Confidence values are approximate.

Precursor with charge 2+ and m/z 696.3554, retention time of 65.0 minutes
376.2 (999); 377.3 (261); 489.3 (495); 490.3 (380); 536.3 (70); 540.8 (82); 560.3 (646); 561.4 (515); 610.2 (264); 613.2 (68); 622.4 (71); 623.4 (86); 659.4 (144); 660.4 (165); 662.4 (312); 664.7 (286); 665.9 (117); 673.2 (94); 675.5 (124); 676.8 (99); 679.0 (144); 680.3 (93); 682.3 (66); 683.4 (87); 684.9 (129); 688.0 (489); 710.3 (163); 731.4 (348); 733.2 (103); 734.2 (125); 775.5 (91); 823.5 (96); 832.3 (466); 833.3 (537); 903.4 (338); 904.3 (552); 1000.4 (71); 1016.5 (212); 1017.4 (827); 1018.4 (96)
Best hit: [+42.0106]-MNSDQDVALK[+229.1629]
Certainty: 99%
Close rivals: nothing close
Mods: acetylation on the N-terminus and a TMT 6/10/11-plex tag on K10
Calculated monoisotopic mass: 1390.6965 Da
Error: -0.2 ppm
Explained intensity: 45%
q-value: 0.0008
From protein: USP6 N-terminal-like protein (USP6NL, Q92738)
Protein's organism: Homo sapiens
Residues the ladder does not order: M1-S3, D4-D6
Peak assignments:
m/z 376.2: y1
m/z 377.3: y1 isotope
m/z 489.3: y2
m/z 560.3: y3
m/z 659.4: y4
m/z 733.2: b6
m/z 832.3: b7
m/z 903.4: b8
m/z 1000.4: y7-NH3
m/z 1016.5: b9
m/z 1017.4: y7
m/z 1018.4: y7 isotope

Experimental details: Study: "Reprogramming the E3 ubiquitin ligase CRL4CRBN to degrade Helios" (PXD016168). Source organism: Homo sapiens. Digestion enzyme: trypsin. Instrument: Orbitrap Fusion Lumos (fragmentation by CID). Fragment masses are of low resolution, good to about 0.5 m/z.